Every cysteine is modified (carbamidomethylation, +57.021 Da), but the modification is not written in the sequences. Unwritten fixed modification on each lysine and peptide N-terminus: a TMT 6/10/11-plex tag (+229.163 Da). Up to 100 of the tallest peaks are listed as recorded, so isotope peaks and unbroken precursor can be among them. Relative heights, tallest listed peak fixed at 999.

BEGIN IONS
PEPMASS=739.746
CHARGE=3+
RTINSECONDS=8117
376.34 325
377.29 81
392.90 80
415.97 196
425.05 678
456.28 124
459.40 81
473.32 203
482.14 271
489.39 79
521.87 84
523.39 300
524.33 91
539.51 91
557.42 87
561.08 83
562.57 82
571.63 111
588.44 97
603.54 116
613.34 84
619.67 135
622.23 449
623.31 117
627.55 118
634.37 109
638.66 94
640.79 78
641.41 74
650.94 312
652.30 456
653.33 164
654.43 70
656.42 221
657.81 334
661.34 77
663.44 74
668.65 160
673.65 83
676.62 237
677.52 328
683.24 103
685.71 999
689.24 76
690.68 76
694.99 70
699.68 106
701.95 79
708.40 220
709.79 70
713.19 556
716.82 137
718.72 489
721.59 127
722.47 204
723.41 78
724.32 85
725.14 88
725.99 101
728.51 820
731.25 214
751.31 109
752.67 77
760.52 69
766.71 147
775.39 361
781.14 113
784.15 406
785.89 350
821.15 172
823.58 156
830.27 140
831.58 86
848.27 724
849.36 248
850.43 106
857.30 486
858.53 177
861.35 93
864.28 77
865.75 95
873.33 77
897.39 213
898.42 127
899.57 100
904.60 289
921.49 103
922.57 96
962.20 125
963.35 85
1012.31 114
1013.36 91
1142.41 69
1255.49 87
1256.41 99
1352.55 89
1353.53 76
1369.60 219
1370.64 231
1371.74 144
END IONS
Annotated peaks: 376.34 (y1 +K) | 523.39 (y2 +M(ox)) | 652.30 (y3 +E) | 751.31 (y4 +V) | 603.54 (y8++) | 456.28 (b2 +II) | 557.42 (b3 +T) | 656.42 (b4 +V) | 897.39 (b6 +QL) | 571.63 (b8++ +DE) | 1369.60 (b10 +NN) | 685.71 (b10++) | 921.49 (b14++) | 848.27 (y5 or b13++) | 377.29 (y1 iso1) | 524.33 (y2 iso1) | 653.33 (y3 iso1) | 898.42 (b6 iso1) | 1370.64 (b10 iso1)
Sequences that fit:
1. IITVQLDENNPVEM(ox)K (firm)
Modifications: oxidation on M14
Formula: C91[13C]8H167N21[15N]2O31S
Matched intensity: 26%
Backbone bonds with an ion: 11 of 14
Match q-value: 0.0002
From protein: Laminin subunit alpha-1 (LAMA1, P25391)
Location: 2594-2608
Observed mass: 2216.216 Da
Stretches of unproven order: I1-I2, Q5-L6

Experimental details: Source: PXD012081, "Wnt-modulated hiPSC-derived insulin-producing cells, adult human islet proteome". Source organism: Homo sapiens. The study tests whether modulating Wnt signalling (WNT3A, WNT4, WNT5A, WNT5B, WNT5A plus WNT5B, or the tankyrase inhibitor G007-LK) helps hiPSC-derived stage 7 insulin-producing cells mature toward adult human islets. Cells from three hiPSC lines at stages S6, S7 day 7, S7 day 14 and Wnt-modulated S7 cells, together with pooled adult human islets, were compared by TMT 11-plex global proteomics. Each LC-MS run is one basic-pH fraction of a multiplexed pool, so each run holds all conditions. Sample details: run type: fraction series; material: hiPSC-derived pancreatic endocrine cells and adult pancreatic islets (mixed in TMT pool); extract: basic pH reversed-phase peptide fraction. Peptides were produced with trypsin as the protease. Mass spectrometer Orbitrap Fusion, fragmentation CID. MS2 resolution: low (0.5 m/z tolerance).